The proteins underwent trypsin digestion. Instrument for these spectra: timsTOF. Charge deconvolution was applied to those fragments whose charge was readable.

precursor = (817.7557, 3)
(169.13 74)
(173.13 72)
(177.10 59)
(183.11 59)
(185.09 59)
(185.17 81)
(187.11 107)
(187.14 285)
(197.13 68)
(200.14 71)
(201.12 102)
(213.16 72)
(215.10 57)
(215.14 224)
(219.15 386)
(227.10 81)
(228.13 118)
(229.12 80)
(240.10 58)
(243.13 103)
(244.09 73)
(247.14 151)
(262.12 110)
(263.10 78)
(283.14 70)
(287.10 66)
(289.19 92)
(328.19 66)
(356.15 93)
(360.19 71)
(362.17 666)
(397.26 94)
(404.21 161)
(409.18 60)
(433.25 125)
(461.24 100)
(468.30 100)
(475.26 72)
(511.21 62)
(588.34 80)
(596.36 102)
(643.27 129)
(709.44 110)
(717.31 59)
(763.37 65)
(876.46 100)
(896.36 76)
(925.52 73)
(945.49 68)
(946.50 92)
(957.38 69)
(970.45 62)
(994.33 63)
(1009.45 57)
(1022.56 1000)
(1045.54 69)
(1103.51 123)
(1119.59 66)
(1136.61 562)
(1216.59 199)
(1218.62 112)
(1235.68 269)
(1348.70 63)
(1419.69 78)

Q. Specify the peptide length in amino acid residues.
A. Its length is 22 residues.

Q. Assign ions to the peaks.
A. int(PS) = 185.09 | int(VL-CO) = 185.17 | int(DV-CO) = 187.11 | int(NI-CO) = 200.14 | int(LD-CO) = 201.12 | int(VL) = 213.16 | int(DV) = 215.10 | int(EI-CO) = 215.14 | a2 = 219.15 | int(NI) = 228.13 | int(LD) = 229.12 | int(EI) = 243.13 | int(DQ) = 244.09 | b2 = 247.14 | int(FD) = 263.10 | int(DGN) = 287.10 | int(DVL) = 328.19 | b3 = 362.17 | y3 = 397.26 | a4 = 433.25 | b4 = 461.24 | y4 = 468.30 | int(FDVL) = 475.26 | y5 = 596.36 | y6 = 709.44 | y8 = 925.52 | y9 = 1022.56 | y19^2 = 1045.54 | b10 = 1103.51 | y10-NH3 = 1119.59 | y10 = 1136.61 | b11 = 1216.59 | y11 = 1235.68

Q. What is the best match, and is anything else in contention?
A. VFDVLDQDGNIVNPSEIQAHLK (prob. 99%)

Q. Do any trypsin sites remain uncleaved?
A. It has none.

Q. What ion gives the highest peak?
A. The ion observed at m/z 1022.56 is y9. It represents the last 9 residues (PSEIQAHLK), charge 1+.

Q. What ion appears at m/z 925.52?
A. m/z 925.52 is labelled y8, which refers to the last 8 residues (SEIQAHLK), charge 1+.